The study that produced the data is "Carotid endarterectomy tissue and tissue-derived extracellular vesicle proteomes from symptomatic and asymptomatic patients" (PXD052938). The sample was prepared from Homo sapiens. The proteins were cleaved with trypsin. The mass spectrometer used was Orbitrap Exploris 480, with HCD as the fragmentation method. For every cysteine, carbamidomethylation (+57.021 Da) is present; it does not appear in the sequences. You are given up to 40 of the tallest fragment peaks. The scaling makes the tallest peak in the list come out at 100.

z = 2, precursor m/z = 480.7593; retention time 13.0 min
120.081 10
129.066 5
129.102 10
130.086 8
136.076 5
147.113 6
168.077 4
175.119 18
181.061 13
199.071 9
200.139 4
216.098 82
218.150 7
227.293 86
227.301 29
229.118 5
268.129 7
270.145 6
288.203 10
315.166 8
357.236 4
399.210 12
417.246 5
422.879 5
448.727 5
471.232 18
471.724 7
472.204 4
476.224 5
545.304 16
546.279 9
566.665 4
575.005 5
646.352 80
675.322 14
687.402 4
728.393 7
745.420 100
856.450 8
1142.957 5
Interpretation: SQVTQELR [secure]
PTMs: none | Precursor error: +0.5 ppm | Intensity explained: 53% | Backbone bonds with an ion: 6 of 7 | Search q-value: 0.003 | Protein: Apolipoprotein E (APOE, P02649) | Organism: Homo sapiens | Observed mass: 959.504 Da | Residues the ladder does not order: S1-Q2
Assignments:
175.119 y1+
288.203 y2+
417.246 y3+
545.304 y4+
646.352 y5+
745.420 y6+
216.098 b2+
315.166 b3+
728.393 y6-NH3+
856.450 y7-NH3+
199.071 b2-NH3+